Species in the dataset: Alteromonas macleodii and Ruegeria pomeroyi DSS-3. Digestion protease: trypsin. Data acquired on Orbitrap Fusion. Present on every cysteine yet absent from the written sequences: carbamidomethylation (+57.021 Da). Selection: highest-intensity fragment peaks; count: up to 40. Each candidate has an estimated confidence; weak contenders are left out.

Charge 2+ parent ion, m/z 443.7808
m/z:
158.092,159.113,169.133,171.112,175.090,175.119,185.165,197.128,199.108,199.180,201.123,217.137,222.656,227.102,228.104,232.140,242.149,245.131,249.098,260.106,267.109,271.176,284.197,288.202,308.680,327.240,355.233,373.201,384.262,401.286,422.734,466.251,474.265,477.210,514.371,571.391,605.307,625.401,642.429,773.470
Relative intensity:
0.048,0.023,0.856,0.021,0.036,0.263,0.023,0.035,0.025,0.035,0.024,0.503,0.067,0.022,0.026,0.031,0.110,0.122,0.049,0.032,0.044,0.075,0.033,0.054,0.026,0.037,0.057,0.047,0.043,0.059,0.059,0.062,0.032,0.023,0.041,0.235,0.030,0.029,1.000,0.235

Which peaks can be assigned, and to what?
642.43  y6
217.14  a2
175.12  y1
571.39  y5
773.47  y7
245.13  b2
242.15  AGL internal
271.18  y2-NH3
401.29  y3
355.23  AGLL internal
288.20  y2
158.09  y1-NH3
384.26  y3-NH3
514.37  y4
284.20  GLL internal
260.11  MAG internal
625.40  y6-NH3
171.11  GL internal

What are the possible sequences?
LMAGLLLR
Confidence: 0.99
Other possibilities: none

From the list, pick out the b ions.
b2.

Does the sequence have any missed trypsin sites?
No missed sites.